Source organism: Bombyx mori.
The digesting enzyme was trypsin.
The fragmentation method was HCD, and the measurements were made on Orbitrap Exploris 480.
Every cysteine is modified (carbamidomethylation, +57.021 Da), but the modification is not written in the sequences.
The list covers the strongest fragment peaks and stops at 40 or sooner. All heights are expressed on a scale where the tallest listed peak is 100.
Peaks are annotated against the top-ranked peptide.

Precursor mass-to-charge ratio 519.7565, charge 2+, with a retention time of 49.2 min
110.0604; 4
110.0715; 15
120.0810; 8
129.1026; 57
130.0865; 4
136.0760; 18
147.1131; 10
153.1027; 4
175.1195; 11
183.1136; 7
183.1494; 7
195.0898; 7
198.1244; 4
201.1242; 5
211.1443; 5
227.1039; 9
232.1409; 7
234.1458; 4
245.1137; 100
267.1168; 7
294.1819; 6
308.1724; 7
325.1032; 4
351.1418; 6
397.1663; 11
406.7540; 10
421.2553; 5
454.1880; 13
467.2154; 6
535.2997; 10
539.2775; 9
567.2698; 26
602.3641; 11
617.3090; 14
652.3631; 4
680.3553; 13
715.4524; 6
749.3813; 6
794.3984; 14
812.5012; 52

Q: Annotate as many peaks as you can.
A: 245.1137 = y2, 397.1663 = b3, 454.1880 = b4, 567.2698 = b5, 680.3553 = b6, 794.3984 = b7, 227.1039 = y2-H2O, 539.2775 = a5, 652.3631 = a6, 308.1724 = internal HGL, 421.2553 = internal HGLI, 110.0715 = Imm-H

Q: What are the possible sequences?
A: {"MQHGLINPE": "99%"}